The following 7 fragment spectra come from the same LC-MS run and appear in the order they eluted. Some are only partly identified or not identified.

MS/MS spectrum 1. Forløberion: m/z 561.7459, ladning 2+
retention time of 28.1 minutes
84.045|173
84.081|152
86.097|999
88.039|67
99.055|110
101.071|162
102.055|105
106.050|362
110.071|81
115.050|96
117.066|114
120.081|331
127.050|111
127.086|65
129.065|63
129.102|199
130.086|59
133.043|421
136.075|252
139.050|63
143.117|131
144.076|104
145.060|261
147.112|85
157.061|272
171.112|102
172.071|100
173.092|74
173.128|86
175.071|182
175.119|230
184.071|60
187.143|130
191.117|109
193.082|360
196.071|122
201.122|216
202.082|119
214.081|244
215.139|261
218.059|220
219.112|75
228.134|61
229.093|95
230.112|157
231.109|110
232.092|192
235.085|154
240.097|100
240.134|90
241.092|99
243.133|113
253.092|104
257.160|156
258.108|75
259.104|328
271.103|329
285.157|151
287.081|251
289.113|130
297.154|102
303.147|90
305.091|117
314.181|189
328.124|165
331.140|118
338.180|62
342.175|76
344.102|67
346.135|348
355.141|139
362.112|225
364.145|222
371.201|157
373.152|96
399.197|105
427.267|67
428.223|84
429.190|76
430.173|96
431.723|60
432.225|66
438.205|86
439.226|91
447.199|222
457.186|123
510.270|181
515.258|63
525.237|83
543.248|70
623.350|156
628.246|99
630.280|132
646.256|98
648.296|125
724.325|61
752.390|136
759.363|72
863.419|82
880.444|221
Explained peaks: 106.050 y(1); 193.082 y(2); 364.145 y(5); 648.296 y(9); 145.060 b(2); 305.091 b(3); 362.112 b(4); 646.256 b(8); 88.039 y(1)-H2O; 175.071 y(2)-H2O; 232.092 y(3)-H2O; 289.113 y(4)-H2O; 346.135 y(5)-H2O; 630.280 y(9)-H2O; 127.050 b(2)-H2O; 287.081 b(3)-H2O; 344.102 b(4)-H2O; 457.186 b(5)-H2O; 628.246 b(8)-H2O; 117.066 a(2); 172.071 int. GGG; 184.071 int. GGS-H2O; 202.082 int. GGS; 228.134 int. GIG; 259.104 int. GGGS; 285.157 int. GIGG; 331.140 int. C[+57.0215]GI; 86.097 L/I immonium; 133.043 C(cam) immonium
Best candidate: GSC[+57.0215]GIGGGIGGGSS
Posterior probability: 0.99
Order not fixed by the main ion series: G1-S2

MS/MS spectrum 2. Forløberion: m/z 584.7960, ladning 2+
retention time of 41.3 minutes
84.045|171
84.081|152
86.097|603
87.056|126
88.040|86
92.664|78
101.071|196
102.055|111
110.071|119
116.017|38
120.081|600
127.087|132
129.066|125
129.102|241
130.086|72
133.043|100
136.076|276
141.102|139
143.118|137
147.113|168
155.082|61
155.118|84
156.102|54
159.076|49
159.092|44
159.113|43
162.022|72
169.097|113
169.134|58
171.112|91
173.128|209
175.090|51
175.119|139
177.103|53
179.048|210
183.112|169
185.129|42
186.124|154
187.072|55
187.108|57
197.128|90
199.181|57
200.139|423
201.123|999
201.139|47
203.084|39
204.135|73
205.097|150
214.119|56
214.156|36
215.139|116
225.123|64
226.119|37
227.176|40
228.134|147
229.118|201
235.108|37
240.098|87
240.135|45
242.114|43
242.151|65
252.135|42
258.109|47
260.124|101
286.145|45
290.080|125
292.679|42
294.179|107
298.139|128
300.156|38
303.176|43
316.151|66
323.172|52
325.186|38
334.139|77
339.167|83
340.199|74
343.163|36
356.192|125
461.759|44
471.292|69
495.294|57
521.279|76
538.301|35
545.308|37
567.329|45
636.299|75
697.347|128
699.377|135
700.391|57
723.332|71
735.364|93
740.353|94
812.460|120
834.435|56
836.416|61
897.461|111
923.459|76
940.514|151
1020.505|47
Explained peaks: 147.113 y(1); 204.135 y(2); 538.301 y(4); 740.353 y(6); 229.118 b(2); 316.151 b(3); 129.102 y(1)-H2O; 130.086 y(1)-NH3; 186.124 y(2)-H2O; 187.108 y(2)-NH3; 521.279 y(4)-NH3; 636.299 y(5)-NH3; 723.332 y(6)-NH3; 836.416 y(7)-NH3; 923.459 y(8)-NH3; 298.139 b(3)-H2O; 88.040 a(1); 201.123 a(2); 84.081 K-NH3 immonium; 86.097 L/I immonium; 136.076 Y immonium
Best candidate: DISLSDYK[+43.0058]GK
Posterior probability: 0.70

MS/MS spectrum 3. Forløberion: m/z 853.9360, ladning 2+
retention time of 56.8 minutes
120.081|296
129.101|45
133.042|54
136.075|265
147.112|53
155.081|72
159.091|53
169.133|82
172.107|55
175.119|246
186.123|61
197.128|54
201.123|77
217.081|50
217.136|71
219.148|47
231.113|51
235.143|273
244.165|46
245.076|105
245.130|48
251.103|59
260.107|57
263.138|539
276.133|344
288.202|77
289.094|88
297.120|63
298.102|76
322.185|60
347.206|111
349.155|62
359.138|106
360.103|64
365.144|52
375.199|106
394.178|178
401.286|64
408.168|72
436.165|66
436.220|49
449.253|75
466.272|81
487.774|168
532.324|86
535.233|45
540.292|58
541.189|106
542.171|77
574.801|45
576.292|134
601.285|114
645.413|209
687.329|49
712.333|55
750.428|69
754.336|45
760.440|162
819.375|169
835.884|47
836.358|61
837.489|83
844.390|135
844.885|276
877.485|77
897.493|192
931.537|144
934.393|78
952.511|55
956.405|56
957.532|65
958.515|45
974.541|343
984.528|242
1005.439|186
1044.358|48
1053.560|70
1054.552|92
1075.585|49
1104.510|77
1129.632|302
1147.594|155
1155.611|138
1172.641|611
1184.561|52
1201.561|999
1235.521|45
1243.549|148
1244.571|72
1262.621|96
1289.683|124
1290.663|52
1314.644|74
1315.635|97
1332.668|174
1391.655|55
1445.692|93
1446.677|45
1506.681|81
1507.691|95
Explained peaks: 175.119 y(1); 877.485 y(7); 974.541 y(8); 487.774 y(8)²⁺; 1075.585 y(9); 1172.641 y(10); 1332.668 y(11); 276.133 b(3); 375.199 b(4); 535.233 b(5); 1155.611 y(10)-NH3; 1315.635 y(11)-NH3; 1244.571 b(11)-NH3; 347.206 a(4); 359.138 int. C[+57.0215]PT; 120.081 F immonium; 133.042 C(cam) immonium; 136.075 Y immonium
Best candidate: AGFVC[+57.0215]PTPPYK[+43.0058]SLAR
Posterior probability: 0.85
Protein's organism: Homo sapiens; Order not fixed by the main ion series: A1-F3, P9-A14

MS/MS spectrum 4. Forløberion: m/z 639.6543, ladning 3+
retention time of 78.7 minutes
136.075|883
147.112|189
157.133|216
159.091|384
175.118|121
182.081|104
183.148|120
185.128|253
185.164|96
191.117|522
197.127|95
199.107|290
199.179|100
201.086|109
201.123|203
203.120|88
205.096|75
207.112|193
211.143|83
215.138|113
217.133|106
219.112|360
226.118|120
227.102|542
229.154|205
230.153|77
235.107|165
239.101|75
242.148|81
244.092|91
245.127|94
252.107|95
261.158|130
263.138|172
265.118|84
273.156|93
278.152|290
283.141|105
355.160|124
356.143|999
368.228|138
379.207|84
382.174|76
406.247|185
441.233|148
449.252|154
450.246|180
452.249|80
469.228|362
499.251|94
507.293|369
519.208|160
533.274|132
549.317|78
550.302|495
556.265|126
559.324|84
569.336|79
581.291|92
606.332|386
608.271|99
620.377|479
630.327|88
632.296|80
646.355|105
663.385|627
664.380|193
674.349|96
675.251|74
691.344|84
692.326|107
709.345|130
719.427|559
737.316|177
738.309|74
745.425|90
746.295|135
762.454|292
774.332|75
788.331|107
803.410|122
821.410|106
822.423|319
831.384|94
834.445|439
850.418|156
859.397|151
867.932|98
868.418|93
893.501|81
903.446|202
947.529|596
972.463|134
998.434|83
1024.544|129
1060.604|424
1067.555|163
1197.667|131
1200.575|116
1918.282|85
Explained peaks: 147.112 y(1); 278.152 y(2); 449.252 y(3); 550.302 y(4); 663.385 y(5); 762.454 y(6); 893.501 y(7); 1067.555 y(9); 219.112 b(2); 382.174 b(3); 608.271 b(5); 737.316 b(6); 533.274 y(4)-NH3; 646.355 y(5)-NH3; 745.425 y(6)-NH3; 191.117 a(2); 356.143 int. PEE; 469.228 int. PEEI; 519.208 int. YPEE; 136.075 Y immonium
Best candidate: AFYPEEISSMVLTK[+43.0058]MK
Posterior probability: 0.90
Protein's organism: Homo sapiens; Order not fixed by the main ion series: A1-F2, P4-E5

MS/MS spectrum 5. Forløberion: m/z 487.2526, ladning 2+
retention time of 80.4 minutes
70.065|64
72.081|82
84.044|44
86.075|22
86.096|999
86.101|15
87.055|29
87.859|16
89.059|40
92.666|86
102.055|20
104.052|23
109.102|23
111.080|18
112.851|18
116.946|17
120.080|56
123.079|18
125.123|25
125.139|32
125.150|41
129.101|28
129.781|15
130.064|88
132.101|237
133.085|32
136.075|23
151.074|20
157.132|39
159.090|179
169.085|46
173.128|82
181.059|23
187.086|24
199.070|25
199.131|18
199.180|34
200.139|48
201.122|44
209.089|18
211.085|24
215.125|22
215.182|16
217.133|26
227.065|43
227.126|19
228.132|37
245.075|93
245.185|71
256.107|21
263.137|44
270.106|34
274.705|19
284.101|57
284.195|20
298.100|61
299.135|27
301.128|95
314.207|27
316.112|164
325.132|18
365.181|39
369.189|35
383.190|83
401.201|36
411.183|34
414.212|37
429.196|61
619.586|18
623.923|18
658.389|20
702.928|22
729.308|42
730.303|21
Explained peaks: 132.101 y(1); 245.185 y(2); 658.389 y(5); 245.075 b(2); 316.112 b(3); 429.196 b(4); 227.065 b(2)-H2O; 298.100 b(3)-H2O; 411.183 b(4)-H2O; 102.055 a(1); 401.201 a(4); 200.139 int. NL-CO; 228.132 int. NL; 301.128 int. WN; 414.212 int. IWN; 84.044 E-H2O immonium; 86.096 L/I immonium; 87.055 N immonium; 159.090 W immonium
Best candidate: EDAIWNLL
Posterior probability: 0.95
Protein's organism: Homo sapiens; Order not fixed by the main ion series: E1-D2, W5-N6

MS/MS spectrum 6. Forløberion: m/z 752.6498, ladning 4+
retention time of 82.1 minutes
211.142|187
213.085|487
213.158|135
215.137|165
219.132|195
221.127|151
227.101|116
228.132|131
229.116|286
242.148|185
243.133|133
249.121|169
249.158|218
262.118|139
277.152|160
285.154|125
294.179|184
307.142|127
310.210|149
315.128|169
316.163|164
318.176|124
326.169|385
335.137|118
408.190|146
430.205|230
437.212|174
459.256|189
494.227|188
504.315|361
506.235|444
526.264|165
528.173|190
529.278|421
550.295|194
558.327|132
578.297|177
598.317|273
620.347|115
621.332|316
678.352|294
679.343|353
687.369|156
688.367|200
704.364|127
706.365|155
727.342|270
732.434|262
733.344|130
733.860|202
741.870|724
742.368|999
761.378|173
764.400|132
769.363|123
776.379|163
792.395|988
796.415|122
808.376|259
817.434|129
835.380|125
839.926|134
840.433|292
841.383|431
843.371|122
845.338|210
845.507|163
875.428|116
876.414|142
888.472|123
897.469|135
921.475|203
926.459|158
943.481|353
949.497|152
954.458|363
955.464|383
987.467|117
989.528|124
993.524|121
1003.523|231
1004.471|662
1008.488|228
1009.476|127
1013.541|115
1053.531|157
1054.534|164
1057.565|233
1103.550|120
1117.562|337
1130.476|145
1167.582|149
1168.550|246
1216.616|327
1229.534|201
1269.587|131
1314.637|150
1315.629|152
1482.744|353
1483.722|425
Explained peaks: 318.176 y(3); 526.264 y(5); 727.342 y(8); 841.383 y(9); 954.458 y(10); 1053.531 y(11); 1167.582 y(12); 1314.637 y(13); 1482.744 y(15); 741.870 y(15)²⁺; 839.926 y(17)²⁺; 875.428 b(9); 1103.550 b(11); 1216.616 b(12); 897.469 b(27)³⁺; 733.344 y(15)-NH3²⁺; 742.368 y(15)²⁺ isotope; 955.464 y(10) isotope; 1054.534 y(11) isotope; 1315.629 y(13) isotope
Best candidate: HIAQLAGN[-17.0265]SDLILPVPAFNVINGGSHAGNK
Posterior probability: 0.25
Competing matches: HIAQ[-17.0265]LAGNSDLILPVPAFNVINGGSHAGNK (prob. 0.10)

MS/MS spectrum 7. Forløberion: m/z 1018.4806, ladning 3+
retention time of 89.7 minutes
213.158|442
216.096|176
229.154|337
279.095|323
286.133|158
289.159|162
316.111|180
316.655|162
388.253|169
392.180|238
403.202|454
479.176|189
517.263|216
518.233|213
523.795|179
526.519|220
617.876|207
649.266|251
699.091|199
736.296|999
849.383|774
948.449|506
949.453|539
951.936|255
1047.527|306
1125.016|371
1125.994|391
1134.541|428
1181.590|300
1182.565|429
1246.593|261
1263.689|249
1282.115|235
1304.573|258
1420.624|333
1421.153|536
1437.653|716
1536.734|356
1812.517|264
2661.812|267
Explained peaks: 289.159 y(2); 403.202 y(3); 518.233 y(4); 649.266 y(5); 736.296 y(6); 849.383 y(7); 948.449 y(8); 1047.527 y(9); 1134.541 y(10); 1437.653 y(13); 1536.734 y(14); 951.936 y(17)²⁺; 1125.016 y(20)²⁺; 1420.624 y(25)²⁺; 213.158 b(2); 216.096 int. SQ; 279.095 int. YD; 316.111 int. DAE; 392.180 int. LYD; 479.176 int. YDAE; 949.453 y(8) isotope
Best candidate: VLYDAELSQMQTHVSDTSVVLSMDNNR selected as M+1
Posterior probability: 0.85
Protein's organism: Homo sapiens; Order not fixed by the main ion series: V1-L2, Y3-L7, S8-M10, Q11-H13, S15-T17, N26-R27

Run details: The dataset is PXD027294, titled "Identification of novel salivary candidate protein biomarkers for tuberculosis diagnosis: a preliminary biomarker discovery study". Taxon: Homo sapiens. The sample: material: saliva. Digestion was done with trypsin. How were the spectra acquired? On Q Exactive, using HCD.